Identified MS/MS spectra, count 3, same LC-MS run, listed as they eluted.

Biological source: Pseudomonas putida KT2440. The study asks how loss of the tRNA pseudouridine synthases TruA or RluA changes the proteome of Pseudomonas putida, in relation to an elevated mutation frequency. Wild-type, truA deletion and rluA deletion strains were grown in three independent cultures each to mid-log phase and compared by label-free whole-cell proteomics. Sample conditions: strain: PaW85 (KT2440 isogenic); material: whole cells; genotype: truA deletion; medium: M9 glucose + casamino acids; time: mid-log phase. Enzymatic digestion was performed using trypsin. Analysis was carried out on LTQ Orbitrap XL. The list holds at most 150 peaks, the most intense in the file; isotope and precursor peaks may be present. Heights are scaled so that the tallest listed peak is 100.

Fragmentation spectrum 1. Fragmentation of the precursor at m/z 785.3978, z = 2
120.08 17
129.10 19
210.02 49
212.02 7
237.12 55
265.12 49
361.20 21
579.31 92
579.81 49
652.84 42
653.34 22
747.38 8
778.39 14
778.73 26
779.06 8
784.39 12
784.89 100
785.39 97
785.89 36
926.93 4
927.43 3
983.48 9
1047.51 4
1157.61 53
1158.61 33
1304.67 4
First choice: TYFPNAKKEEWR at M+1 (confidence 90%)
Marked peaks: 120.08 [F immonium]; 237.12 [a2]; 265.12 [b2]; 361.20 [y2]; 579.31 [y9 2+]; 579.81 [y9 2+ 13C]; 652.84 [y10 2+]; 653.34 [y10 2+ 13C]; 747.38 [y5]; 784.89 [precursor 2+]; 785.39 [precursor 2+ 13C]; 785.89 [precursor 2+ 13C2]; 1157.61 [y9]; 1158.61 [y9 13C]; 1304.67 [y10]

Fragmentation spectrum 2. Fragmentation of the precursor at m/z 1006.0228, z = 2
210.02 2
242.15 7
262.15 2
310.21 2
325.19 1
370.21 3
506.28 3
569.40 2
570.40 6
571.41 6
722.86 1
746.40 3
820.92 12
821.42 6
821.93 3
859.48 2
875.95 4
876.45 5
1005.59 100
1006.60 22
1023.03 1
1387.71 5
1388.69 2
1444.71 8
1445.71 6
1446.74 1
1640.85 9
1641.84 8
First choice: LQQPVGPSGDLQQGVMISR at M+1 (confidence 90%)
Marked peaks: 242.15 [b2]; 262.15 [y2]; 325.19 [internal QPV]; 370.21 [b3]; 506.28 [y4]; 722.86 [y14 2+]; 820.92 [y16 2+]; 821.42 [y16 2+ 13C]; 821.93 [y16 2+ 13C2]; 875.95 [y17-H2O 2+]; 876.45 [y17-H2O 2+ 13C]; 1387.71 [y13]; 1388.69 [b14-NH3]; 1444.71 [y14]; 1445.71 [y14 13C]; 1640.85 [y16]; 1641.84 [y16 13C]

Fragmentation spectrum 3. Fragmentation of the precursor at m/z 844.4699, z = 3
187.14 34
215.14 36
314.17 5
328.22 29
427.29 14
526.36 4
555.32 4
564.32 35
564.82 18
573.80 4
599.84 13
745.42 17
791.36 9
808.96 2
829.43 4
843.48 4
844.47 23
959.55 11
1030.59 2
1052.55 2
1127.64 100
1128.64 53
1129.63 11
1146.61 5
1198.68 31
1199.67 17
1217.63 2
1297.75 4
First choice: TILVVAEHENGAVAPATLNTVAAAAK (confidence 90%)
Marked peaks: 187.14 [a2]; 215.14 [b2]; 328.22 [b3]; 427.29 [b4]; 526.36 [b5]; 555.32 [y12-H2O 2+]; 564.32 [y12 2+]; 564.82 [y12 2+ 13C]; 599.84 [y13 2+]; 745.42 [y8]; 959.55 [y10]; 1030.59 [y11]; 1127.64 [y12]; 1128.64 [y12 13C]; 1198.68 [y13]; 1297.75 [y14]